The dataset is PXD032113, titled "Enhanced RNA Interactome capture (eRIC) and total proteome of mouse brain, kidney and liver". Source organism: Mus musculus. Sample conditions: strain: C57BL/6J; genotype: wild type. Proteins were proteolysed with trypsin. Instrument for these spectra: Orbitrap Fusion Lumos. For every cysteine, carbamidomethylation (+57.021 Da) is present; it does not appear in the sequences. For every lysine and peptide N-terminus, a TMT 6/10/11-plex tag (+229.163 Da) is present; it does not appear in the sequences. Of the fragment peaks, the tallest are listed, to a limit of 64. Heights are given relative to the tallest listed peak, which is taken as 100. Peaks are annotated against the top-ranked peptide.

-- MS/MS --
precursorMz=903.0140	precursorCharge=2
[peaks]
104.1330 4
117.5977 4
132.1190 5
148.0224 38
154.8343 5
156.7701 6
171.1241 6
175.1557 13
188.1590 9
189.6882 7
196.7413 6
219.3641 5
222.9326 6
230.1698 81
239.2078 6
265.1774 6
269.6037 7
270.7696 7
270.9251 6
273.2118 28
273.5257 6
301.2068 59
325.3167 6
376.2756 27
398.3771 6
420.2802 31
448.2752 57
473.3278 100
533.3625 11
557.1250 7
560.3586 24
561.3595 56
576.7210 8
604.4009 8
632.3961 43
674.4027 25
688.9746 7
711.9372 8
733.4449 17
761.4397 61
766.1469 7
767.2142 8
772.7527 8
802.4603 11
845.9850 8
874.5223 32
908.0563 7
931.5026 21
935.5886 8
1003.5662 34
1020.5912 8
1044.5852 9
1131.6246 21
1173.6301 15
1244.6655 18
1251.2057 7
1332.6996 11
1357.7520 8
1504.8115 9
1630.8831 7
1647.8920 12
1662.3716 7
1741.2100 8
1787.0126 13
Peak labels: y1 (376.2756), y2 (473.3278), y3 (560.3586), y4 (674.4027), y5 (802.4603), y6 (931.5026), y7 (1044.5852), y8 (1173.6301), y9 (1244.6655), y10 (1357.7520), y11 (1504.8115), b1 (301.2068), b2 (448.2752), b3 (561.3595), b4 (632.3961), b5 (761.4397), b6 (874.5223), b7 (1003.5662), b8 (1131.6246), b10 (1332.6996), a1 (273.2118), a2 (420.2802), a3 (533.3625), a4 (604.4009), a5 (733.4449), cleaved tag (230.1698)
Sequence: AFLAELEQNSPK [0.99]
Modifications: only the fixed ones; Chemical formula: C76[13C]8H135N17[15N]2O24; Mass error: -0.1 ppm; Intensity explained: 73%; Cleavages seen: 11 of 11; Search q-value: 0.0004; Protein match: Microtubule-actin cross-linking factor 1, isoforms 1/2/3/4 (Macf1, Q9QXZ0); Organism: Mus musculus; Observed mass: 1804.013 Da; Residues whose order the peaks leave open: none